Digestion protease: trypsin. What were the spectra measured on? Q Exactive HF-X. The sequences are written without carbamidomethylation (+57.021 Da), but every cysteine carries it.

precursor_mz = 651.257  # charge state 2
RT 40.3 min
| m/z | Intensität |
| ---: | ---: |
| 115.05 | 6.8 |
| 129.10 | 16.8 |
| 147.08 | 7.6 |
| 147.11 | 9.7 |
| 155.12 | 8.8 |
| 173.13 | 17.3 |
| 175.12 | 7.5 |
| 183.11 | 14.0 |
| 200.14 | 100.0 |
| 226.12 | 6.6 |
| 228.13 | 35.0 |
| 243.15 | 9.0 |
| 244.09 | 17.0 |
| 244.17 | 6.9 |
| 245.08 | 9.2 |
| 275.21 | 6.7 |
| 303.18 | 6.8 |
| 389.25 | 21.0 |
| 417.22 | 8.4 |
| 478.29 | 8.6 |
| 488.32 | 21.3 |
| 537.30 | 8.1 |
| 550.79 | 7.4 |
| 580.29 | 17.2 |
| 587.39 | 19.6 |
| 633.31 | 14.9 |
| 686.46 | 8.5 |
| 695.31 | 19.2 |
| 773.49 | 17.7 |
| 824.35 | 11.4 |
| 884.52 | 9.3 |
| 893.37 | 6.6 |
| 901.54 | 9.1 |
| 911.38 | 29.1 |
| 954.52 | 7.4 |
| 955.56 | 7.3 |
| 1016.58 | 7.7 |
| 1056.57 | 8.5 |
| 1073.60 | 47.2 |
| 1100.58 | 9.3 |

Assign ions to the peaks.
y1 +R 175.12, y3 +GA 303.18, y4 +N 417.22, y5 +Y 580.29, y6 +D 695.31, y7 +E 824.35, y8 +S 911.38, b2 +GG 115.05, b3 +E 244.09, y8-H2O 893.37

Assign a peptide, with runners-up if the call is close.
GGEM[Oxidation]SEDYNGAR, probability 0.99
Likely interfering peptide: NLGDQSVVVNKK [z=2] - y1 147.11, b2 228.13, y2 275.21, y3 389.25, y4 488.32, y5 587.39, y6 686.46, y7 773.49, y8 901.54, y9 1016.58, y10 1073.60